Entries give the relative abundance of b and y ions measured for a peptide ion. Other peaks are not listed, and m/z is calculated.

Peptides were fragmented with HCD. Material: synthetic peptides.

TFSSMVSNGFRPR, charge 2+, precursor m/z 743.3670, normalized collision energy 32
[
- 175.119,37 y1
- 249.123,100 b2
- 272.172,87 y2
- 336.155,25 b3
- 373.706,3 y6 2+
- 417.222,15 y7 2+
- 423.187,16 b4
- 428.273,10 y3
- 466.757,16 y8 2+
- 532.277,16 y9 2+
- 554.228,13 b5
- 575.341,4 y4
- 575.793,31 y10 2+
- 619.309,87 y11 2+
- 632.363,21 y5
- 653.296,6 b6
- 692.843,48 y12 2+
- 740.328,5 b7
- 746.406,19 y6
- 833.438,67 y7
- 911.393,3 b9
- 932.506,33 y8
- 1063.547,17 y9
- 1150.579,18 y10
- 1214.562,32 b11
- 1237.611,33 y11
- 1311.615,7 b12
]

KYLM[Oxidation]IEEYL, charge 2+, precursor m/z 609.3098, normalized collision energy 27
[
- 132.102,45 y1
- 292.166,2 b2
- 295.165,46 y2
- 333.188,1 b5 2+
- 397.709,7 b6 2+
- 405.250,5 b3
- 424.208,5 y3
- 462.231,8 b7 2+
- 543.762,3 b8 2+
- 552.285,11 b4
- 553.250,3 y4
- 665.369,19 b5
- 794.412,21 b6
- 813.370,1 y6
- 923.454,100 b7
- 1086.518,55 b8
]

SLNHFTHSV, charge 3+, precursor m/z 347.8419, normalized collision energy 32
[
- 118.086,61 y1
- 201.123,20 b2
- 205.118,100 y2
- 342.177,63 y3
- 364.180,38 y6 2+
- 419.204,8 b7 2+
- 421.201,21 y7 2+
- 443.225,30 y4
- 452.225,9 b4
- 590.293,47 y5
- 599.294,8 b5
- 727.352,11 y6
]

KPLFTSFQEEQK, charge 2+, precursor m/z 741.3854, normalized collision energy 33
[
- 147.113,48 y1
- 226.155,53 b2
- 275.171,40 y2
- 339.239,39 b3
- 404.214,26 y3
- 486.307,32 b4
- 533.257,38 y4
- 539.782,5 b9 2+
- 587.355,18 b5
- 661.315,26 y5
- 668.333,8 b11 2+
- 674.387,13 b6
- 677.338,22 y11 2+
- 808.384,28 y6
- 821.456,33 b7
- 895.416,52 y7
- 949.514,21 b8
- 996.463,82 y8
- 1078.557,28 b9
- 1143.532,100 y9
- 1207.599,33 b10
- 1256.616,57 y10
- 1335.658,13 b11
- 1353.668,73 y11
]

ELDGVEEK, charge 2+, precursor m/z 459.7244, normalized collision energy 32
[
- 147.113,100 y1
- 243.134,26 b2
- 276.155,38 y2
- 405.198,45 y3
- 504.266,17 y4
- 561.288,54 y5
- 676.315,87 y6
]